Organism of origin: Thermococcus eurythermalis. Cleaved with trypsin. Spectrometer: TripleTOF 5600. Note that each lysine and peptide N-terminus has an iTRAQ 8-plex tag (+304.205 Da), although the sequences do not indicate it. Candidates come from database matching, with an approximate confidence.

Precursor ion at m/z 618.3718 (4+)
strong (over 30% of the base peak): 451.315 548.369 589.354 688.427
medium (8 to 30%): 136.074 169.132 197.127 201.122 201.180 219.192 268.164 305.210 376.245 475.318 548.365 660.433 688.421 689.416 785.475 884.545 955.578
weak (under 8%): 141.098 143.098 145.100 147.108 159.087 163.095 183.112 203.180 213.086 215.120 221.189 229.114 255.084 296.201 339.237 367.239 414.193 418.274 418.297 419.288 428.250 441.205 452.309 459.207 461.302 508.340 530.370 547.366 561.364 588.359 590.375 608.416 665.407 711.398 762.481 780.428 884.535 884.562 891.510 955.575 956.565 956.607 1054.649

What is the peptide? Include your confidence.
AVNVPVAVAGGLNLETIPK
Chance of being right: 99%
Other candidates: none in contention

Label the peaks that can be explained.
548.369 is y2, 688.427 is b4, 589.354 is b3, 451.315 is y1, 955.578 is b7, 268.164 is internal PVA, 376.245 is b1, 475.318 is b2, 660.433 is a4, 785.475 is b5, 884.545 is b6, 197.127 is internal VP, 305.210 is tag ion, 169.132 is internal VP-28, 561.364 is a3, 1054.649 is b8

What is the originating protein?
3-hexulose-6-phosphate synthase (TEU_06790, A0A097QU95), residues 157 to 175.

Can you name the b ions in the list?
b1, b2, b3, b4, b5, b6, b7 and b8.

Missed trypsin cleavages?
Zero missed sites.